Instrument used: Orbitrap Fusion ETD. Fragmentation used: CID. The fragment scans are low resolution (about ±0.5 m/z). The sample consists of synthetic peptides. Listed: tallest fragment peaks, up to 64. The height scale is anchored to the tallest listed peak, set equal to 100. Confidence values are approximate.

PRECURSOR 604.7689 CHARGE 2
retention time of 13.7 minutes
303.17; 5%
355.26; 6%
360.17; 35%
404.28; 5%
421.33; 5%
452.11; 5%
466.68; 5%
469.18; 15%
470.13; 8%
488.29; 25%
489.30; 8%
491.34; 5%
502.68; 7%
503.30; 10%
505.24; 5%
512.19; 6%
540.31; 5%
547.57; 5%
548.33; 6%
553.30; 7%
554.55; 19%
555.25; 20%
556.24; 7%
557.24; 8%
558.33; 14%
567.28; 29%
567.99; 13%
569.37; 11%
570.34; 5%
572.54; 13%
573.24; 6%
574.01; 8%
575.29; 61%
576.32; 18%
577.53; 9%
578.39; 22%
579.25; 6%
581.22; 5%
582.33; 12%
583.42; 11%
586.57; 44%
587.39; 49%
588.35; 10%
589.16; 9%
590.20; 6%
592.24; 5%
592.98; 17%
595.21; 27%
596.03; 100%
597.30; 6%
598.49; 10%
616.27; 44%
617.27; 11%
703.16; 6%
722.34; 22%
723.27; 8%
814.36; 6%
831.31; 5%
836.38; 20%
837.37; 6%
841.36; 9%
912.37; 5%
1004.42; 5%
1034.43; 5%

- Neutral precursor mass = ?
  Using (m/z − 1.00728) × 2, the mass is 1207.523 Da.

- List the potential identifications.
  EGGENFSQGQR - firm, 99%

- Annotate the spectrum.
  303.17 -> y2 | 360.17 -> y3 | 469.18 -> b5-H2O | 488.29 -> y4 | 489.30 -> y4 isotope | 540.31 -> y10++ | 557.24 -> y5-H2O | 575.29 -> y5 | 576.32 -> y5 isotope | 596.03 -> precursor-H2O++ | 616.27 -> b6-H2O | 617.27 -> b6-H2O isotope | 703.16 -> b7-H2O | 722.34 -> y6 | 723.27 -> y6 isotope | 831.31 -> b8-H2O | 836.38 -> y7 | 837.37 -> y7 isotope | 1004.42 -> y9-H2O | 1034.43 -> b10

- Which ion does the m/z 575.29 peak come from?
  m/z 575.29 is labelled y5, which refers to the last 5 residues (SQGQR), charge 1+.

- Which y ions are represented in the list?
  y2, y3, y4, y5, y6, y7 and y10.

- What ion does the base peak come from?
  Ion precursor-H2O++ is the peak at m/z 596.03: the whole peptide after loss of water.

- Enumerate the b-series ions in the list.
  b10.